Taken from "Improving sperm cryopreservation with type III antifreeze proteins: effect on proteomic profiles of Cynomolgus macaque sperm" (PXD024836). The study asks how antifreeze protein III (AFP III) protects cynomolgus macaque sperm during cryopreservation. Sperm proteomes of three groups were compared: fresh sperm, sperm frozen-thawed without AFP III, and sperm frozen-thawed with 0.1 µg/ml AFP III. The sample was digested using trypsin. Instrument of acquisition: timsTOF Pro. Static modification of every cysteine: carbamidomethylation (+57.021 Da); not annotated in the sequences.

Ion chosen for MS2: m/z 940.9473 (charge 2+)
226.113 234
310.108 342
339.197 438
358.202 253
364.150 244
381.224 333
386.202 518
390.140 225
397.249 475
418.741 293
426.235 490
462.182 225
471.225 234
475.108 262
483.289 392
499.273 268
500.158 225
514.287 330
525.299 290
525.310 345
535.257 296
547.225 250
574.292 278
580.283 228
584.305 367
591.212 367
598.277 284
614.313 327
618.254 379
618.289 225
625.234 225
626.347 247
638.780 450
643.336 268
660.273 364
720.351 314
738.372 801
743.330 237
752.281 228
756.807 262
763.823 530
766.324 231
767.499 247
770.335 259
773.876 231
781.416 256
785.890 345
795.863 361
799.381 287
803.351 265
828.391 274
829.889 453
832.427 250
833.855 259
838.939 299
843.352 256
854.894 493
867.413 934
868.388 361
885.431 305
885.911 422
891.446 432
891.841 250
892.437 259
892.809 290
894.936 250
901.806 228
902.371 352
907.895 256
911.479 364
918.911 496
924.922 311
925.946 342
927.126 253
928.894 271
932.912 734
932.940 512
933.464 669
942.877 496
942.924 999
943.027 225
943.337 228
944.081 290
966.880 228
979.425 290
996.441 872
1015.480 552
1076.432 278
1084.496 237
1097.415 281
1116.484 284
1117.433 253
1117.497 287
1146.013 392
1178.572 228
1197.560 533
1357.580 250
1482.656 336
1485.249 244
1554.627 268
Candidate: PQLSVCLSEEPEDHIK
Probability: 75%
Measured neutral mass: 1879.880 Da
Assignments: 226.113 [b2] | 339.197 [b3] | 397.249 [y3] | 426.235 [b4] | 525.299 [b5] | 720.351 [y6-H2O] | 738.372 [y6] | 828.391 [y14²⁺] | 867.413 [y7] | 885.431 [b8] | 892.437 [y15²⁺] | 979.425 [y8-NH3] | 996.441 [y8] | 1178.572 [y10-H2O]